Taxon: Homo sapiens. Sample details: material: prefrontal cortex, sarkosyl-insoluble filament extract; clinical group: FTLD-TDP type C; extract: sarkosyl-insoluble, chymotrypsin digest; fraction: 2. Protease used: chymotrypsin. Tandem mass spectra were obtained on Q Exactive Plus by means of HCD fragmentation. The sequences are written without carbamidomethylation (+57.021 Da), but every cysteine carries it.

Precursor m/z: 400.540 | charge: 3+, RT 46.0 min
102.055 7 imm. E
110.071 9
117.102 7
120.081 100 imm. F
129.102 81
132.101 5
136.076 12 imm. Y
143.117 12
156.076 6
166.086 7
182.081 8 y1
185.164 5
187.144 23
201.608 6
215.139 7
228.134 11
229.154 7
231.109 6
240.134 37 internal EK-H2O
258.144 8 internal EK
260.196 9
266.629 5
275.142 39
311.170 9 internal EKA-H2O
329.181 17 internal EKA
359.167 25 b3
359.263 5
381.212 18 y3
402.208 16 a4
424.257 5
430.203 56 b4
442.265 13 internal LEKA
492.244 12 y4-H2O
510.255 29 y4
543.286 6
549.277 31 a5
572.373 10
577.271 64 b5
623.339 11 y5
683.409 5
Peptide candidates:
1) SRDAFLEKAY	0.99
Elemental formula: C54H82N14O17 | Backbone bonds with an ion: 6 of 9 | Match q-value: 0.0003 | Source protein: 1-phosphatidylinositol 4,5-bisphosphate phosphodiesterase beta-1 (PLCB1, Q9NQ66) | Residues: 147-156 | Protein's organism: Homo sapiens | Residues whose order the peaks leave open: S1-D3, K8-A9